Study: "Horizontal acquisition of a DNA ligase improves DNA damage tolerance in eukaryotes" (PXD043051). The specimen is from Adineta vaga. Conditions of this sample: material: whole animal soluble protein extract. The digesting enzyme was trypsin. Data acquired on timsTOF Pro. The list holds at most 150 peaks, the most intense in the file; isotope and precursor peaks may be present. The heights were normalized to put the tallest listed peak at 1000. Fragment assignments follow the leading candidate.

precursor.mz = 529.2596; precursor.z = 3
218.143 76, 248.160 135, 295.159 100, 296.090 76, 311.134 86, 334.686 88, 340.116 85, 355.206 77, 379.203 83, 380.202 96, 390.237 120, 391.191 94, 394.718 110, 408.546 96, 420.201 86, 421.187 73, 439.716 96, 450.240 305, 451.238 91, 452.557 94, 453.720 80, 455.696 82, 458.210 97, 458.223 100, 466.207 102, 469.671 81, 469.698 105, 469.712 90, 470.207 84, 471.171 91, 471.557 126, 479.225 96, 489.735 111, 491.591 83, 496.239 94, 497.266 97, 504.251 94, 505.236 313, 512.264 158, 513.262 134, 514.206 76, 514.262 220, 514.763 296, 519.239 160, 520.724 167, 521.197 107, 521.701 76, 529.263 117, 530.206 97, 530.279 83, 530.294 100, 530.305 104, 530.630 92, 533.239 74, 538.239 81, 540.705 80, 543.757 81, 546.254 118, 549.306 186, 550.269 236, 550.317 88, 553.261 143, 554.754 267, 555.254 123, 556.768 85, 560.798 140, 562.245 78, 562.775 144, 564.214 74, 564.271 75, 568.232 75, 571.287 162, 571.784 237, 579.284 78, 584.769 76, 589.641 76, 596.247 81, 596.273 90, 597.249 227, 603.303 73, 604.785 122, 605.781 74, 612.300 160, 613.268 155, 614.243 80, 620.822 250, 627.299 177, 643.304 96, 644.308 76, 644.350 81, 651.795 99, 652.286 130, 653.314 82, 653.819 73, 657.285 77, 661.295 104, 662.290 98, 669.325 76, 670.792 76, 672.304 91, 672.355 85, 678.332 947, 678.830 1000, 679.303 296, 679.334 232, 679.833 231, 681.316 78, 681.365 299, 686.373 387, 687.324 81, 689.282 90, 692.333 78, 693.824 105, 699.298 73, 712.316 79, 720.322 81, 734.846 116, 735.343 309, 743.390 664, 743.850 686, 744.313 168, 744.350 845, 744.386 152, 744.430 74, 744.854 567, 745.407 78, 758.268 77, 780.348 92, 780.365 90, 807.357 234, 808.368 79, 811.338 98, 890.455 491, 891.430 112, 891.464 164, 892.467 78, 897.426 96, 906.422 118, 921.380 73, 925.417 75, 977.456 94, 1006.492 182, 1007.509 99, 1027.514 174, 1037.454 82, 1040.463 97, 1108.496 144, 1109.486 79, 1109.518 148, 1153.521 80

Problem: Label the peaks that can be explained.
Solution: 248.160 = y2 +TK, 379.203 = y3 +M, 450.240 = y4 +A, 549.306 = y5 +V, 686.373 = y6 +H, 743.390 = y7 +G, 890.455 = y8 +F, 1027.514 = y9 +H, 514.262 = y9^2, 571.287 = y10^2 +N, 620.822 = y11^2 +V, 678.332 = y12^2 +D, 452.557 = y12^3, 743.850 = y13^2 +M, 496.239 = y13^3, 1037.454 = b9, 519.239 = b9^2, 720.322 = b13^2, 334.686 = y6-H2O^2, 562.775 = y10-NH3^2, 612.300 = y11-NH3^2, 669.325 = y12-H2O^2, 734.846 = y13-H2O^2, 735.343 = y13-NH3^2, 661.295 = b12-NH3^2, 529.263 = prec^3, 466.207 = int. DVNH, 678.830 = y12^2 iso1, 679.334 = y12^2 iso2, 679.833 = y12^2 iso3, 744.350 = y13^2 iso1, 744.854 = y13^2 iso2, 891.464 = y8 iso1, 892.467 = y8 iso2

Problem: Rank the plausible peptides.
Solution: VMDVNHFGHVAMTK (0.99)